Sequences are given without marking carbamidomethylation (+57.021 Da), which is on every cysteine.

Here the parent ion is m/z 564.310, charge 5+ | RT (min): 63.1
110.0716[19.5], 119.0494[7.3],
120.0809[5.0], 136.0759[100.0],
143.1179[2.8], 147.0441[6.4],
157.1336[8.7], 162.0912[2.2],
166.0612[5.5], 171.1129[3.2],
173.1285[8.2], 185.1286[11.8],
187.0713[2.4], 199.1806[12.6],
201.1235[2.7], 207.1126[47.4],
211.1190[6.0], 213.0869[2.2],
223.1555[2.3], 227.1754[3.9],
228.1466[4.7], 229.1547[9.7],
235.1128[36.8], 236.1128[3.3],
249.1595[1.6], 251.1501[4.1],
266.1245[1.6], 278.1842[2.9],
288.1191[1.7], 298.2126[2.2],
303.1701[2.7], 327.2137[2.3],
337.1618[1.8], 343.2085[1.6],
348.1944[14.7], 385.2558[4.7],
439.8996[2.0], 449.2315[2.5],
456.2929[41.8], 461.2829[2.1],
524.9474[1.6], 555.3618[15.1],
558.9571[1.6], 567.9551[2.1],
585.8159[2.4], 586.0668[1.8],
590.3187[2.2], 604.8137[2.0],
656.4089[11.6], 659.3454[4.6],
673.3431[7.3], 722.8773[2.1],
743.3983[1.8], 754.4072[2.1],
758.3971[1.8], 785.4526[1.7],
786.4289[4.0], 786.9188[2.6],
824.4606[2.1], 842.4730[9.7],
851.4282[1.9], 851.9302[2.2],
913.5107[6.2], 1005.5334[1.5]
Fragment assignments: 229.15 y2 +PL | 385.26 y3 +R | 456.29 y4 +A | 555.36 y5 +V | 278.18 y5^2+ | 656.41 y6 +T | 785.45 y7 +E | 842.47 y8 +G | 913.51 y9 +A | 743.40 y14^2+ | 1005.53 y18^2+ | 786.43 y21^3+ +PHL | 348.19 b3 +YAL | 824.46 y8-H2O | 207.11 a2 | 143.12 VA-CO internal | 157.13 AL-CO internal | 171.11 VA internal | 173.13 TV-CO internal | 185.13 AL internal | 187.07 GE internal | 199.18 LL-CO internal | 201.12 TV internal | 223.16 HL-CO internal | 227.18 LL internal | 228.15 AR internal | 251.15 HL internal | 266.12 HQ internal | 288.12 GET internal | 298.21 ALL internal | 327.21 VAR internal | 337.16 HQA internal | 110.07 imm H | 120.08 imm F | 136.08 imm Y
Assignment: YALLPHLYTLFHQAHVAGETVARPL
Certainty: 99%
Alternative assignments: none found
PTMs: none
Taxon: Homo sapiens
Precursor neutral mass: 2816.514 Da

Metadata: In terms of species, the sample is from Homo sapiens. Fragmentation mode: HCD.